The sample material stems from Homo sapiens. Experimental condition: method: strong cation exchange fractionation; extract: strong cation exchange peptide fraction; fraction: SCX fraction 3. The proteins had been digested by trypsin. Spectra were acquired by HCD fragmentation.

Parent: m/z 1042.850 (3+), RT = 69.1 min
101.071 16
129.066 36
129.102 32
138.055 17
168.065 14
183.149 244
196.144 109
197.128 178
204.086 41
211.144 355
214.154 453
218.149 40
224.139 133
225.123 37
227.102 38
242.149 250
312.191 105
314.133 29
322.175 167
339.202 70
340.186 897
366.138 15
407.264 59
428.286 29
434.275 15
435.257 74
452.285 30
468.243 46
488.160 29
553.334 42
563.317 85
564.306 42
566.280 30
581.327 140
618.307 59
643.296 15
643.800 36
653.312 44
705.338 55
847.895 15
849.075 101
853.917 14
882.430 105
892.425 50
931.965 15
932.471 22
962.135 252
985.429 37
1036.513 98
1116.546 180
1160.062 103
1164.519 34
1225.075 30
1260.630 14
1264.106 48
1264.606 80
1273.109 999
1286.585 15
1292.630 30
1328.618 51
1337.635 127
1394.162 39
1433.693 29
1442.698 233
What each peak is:
218.15 → y2+
618.31 → y6+
705.34 → y7+
643.30 → y12++
853.92 → y16++
882.43 → y17++
931.97 → y18++
1116.55 → y22++
1160.06 → y23++
1273.11 → y25++
1337.64 → y26++
1394.16 → y27++
1442.70 → y28++
962.14 → y28+++
242.15 → b2+
339.20 → b3+
452.29 → b4+
581.33 → b5+
129.10 → y1-H2O+
1264.11 → y25-H2O++
1264.61 → y25-NH3++
1328.62 → y26-H2O++
1433.69 → y28-H2O++
224.14 → b2-H2O+
225.12 → b2-NH3+
322.18 → b3-NH3+
434.28 → b4-H2O+
435.26 → b4-NH3+
563.32 → b5-H2O+
564.31 → b5-NH3+
101.07 → a1+
214.15 → a2+
553.33 → a5+
1036.51 → p-H2O+++
183.15 → int. LP-CO
211.14 → int. LP
227.10 → int. EP
314.13 → int. PES
340.19 → int. PLE
566.28 → int. PLEPE
653.31 → int. PLEPES
643.80 → y12++ 13C
932.47 → y18++ 13C
Best match: QLPLEPESPSGQVGPRPAPPQEESPSSEAK selected as M+1
Est. probability: 0.90
Theoretical neutral mass: 3124.5313 Da
Share of listed intensity explained: 85%
Protein: MAP7 domain-containing protein 1 (MAP7D1, Q3KQU3)
Location: 63-92
Precursor neutral mass: 3125.528 Da (M+1 peak)
Stretches of unproven order: Q1-L2, P6-E7, P9-Q12, P15-A18, P19-E23, P25-E28, A29-K30